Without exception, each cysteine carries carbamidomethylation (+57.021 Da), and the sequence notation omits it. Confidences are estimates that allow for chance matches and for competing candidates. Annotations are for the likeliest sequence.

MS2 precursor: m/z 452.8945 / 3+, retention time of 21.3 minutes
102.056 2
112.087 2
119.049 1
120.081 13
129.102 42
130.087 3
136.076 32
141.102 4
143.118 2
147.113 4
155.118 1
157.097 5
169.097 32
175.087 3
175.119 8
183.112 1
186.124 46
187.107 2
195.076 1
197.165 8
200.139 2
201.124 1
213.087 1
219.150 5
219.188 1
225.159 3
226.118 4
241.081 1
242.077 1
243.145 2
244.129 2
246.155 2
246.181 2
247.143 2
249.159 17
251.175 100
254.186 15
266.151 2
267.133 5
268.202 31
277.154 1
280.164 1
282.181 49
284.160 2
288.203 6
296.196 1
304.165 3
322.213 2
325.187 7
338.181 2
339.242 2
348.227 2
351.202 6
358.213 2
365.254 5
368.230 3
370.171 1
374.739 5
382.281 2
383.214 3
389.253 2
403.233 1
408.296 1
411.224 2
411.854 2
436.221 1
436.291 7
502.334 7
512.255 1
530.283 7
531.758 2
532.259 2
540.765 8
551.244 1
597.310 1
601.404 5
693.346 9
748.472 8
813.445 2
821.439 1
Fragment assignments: {"175.12": "y(1) +R", "246.16": "y(2) +A", "383.21": "y(3) +H", "530.28": "y(4) +F", "693.35": "y(5) +Y", "821.44": "y(6) +K", "411.22": "y(6)++", "512.26": "y(8)++ +SD", "540.77": "y(9)++ +G", "597.31": "y(10)++ +I", "277.15": "b(2) +YI", "531.76": "y(9)-H2O++", "249.16": "a(2)", "112.09": "Imm-R-NH3", "120.08": "Imm-F", "136.08": "Imm-Y", "532.26": "y(9)-H2O++ 13C"}
Candidate: YIGSDKYFHAR (confident)
PTMs: none
Chemical formula: C63H89N17O17
Calculated monoisotopic mass: 1355.6622 Da
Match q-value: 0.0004
Precursor neutral mass: 1355.662 Da
Stretches of unproven order: S4-D5

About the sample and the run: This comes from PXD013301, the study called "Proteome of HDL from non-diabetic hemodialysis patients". Organism of origin: Homo sapiens. The study characterises the protein composition of HDL particles isolated from plasma of non-diabetic hemodialysis patients and compares it with HDL from healthy potential kidney donors. Label-free quantification identifies HDL proteins that are more or less abundant in hemodialysis patients. The protease here was trypsin. Analysis was carried out on Q Exactive.